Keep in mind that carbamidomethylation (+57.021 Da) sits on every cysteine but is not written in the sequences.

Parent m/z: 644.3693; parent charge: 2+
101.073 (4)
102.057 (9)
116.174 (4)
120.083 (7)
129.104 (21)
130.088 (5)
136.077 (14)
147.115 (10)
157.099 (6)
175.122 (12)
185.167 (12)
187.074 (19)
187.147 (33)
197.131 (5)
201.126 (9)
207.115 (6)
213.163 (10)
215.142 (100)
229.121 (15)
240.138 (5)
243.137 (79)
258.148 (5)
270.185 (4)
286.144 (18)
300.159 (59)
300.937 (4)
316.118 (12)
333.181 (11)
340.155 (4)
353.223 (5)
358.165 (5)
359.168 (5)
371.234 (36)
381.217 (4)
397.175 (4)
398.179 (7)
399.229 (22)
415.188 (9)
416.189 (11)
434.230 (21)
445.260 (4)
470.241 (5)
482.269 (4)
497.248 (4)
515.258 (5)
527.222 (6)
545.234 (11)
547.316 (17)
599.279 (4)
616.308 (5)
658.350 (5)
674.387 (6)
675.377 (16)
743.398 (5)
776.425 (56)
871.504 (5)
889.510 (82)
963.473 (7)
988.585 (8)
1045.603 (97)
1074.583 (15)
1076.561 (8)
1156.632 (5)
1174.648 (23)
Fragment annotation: {"y1 +K": 147.115, "y3 +GE": 333.181, "y4 +T": 434.230, "y5 +L": 547.316, "y6 +Q": 675.377, "y7 +T": 776.425, "y8 +L": 889.510, "y8(2+)": 445.260, "y9 +V": 988.585, "y10 +G": 1045.603, "y11 +E": 1174.648, "b2 +IE": 243.137, "b3 +G": 300.159, "b4 +V": 399.229, "y1-18": 129.104, "y1-17": 130.088, "y2-18": 258.148, "y6-17": 658.350, "y8-18": 871.504, "y11-18": 1156.632, "b4-18": 381.217, "a2": 215.142, "a4": 371.234, "internal-GV": 157.099, "internal-VL-28": 185.167, "internal-EG": 187.074, "internal-VL": 213.163, "internal-GVL": 270.185, "internal-EGV": 286.144, "imm(Q)": 101.073, "imm(E)": 102.057}
Peptide matches: {"IEGVLTQLTGEK": "99%"}
Modifications: none
Molecular formula: C56H98N14O20
Matched intensity: 75%
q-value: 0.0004
Protein: tRNA pseudouridine synthase A (truA, A0A4R9CI54)
Residues: 32-43
Taxon: Carnobacterium divergens
Residues whose order the peaks leave open: G10-E11

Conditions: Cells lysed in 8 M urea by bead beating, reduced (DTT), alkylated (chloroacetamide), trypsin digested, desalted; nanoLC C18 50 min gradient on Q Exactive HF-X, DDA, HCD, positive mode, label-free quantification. Conditions of this sample: material: bacterial cells; medium: meat simulation medium; time: exponential growth phase. The digestion used trypsin. The instrument was Q Exactive HF-X, and the fragmentation method was HCD.